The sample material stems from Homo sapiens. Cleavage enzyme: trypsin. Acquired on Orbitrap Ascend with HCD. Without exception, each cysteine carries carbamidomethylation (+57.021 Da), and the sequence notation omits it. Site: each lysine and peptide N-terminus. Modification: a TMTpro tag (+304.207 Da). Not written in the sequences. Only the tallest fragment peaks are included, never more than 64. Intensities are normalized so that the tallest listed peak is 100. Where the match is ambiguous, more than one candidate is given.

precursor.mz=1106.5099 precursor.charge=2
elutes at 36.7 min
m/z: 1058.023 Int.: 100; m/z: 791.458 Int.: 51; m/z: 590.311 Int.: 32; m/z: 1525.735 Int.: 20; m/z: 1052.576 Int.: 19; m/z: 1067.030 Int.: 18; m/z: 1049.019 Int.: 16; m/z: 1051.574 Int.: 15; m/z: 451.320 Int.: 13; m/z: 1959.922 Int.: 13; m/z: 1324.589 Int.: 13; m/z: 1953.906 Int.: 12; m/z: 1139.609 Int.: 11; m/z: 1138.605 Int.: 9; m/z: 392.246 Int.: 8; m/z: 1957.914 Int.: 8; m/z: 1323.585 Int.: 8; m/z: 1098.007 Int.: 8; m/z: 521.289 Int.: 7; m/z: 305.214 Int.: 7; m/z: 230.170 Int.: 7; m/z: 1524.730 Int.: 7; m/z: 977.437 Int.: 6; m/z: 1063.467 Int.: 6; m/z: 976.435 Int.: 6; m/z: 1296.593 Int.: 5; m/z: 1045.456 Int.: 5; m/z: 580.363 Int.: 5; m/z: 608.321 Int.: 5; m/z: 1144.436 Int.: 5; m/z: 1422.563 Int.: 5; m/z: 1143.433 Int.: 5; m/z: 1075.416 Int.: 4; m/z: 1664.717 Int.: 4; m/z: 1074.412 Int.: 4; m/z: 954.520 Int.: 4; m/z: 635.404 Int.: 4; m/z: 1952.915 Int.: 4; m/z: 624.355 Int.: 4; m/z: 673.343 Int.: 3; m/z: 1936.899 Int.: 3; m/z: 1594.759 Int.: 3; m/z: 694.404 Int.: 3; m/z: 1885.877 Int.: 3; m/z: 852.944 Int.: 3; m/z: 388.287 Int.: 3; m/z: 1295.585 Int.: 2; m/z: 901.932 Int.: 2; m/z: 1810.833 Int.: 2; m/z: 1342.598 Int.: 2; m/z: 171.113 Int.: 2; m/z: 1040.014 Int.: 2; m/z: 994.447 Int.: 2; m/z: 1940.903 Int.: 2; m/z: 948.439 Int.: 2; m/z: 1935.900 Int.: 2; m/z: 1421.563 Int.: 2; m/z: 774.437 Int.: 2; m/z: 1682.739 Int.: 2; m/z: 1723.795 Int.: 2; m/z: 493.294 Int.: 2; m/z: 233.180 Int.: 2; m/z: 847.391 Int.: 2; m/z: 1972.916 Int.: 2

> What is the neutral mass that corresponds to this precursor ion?
Neutral mass: 2211.005 Da; formula: (m/z − 1.00728) × 2.

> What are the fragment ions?
451.320 (y1 +K) | 580.363 (y2 +E) | 694.404 (y3 +N) | 791.458 (y4 +P) | 954.520 (y5 +Y) | 1051.574 (y6 +P) | 1138.605 (y7 +S) | 1524.730 (y10 +PCE) | 392.246 (b1 +S) | 521.289 (b2 +E) | 1074.412 (b6) | 1421.563 (b9 +SPY) | 774.437 (y4-NH3) | 590.311 (b3-H3PO4) | 847.391 (b5-H3PO4) | 976.435 (b6-H3PO4) | 1063.467 (b7-H3PO4) | 1143.433 (b7-H2O) | 1323.585 (b9-H3PO4) | 493.294 (a2) | 305.214 (cleaved tag) | 977.437 (b6-H3PO4 iso1) | 1052.576 (y6 iso1) | 1075.416 (b6 iso1) | 1139.609 (y7 iso1) | 1144.436 (b7-H2O iso1)

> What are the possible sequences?
SES(+79.97)PCESPYPNEK - 0.99

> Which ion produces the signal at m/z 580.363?
m/z: 580.363 | Ion: y2 | Description: the last 2 residues (EK), charge 1+

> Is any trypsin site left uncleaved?
No site was missed.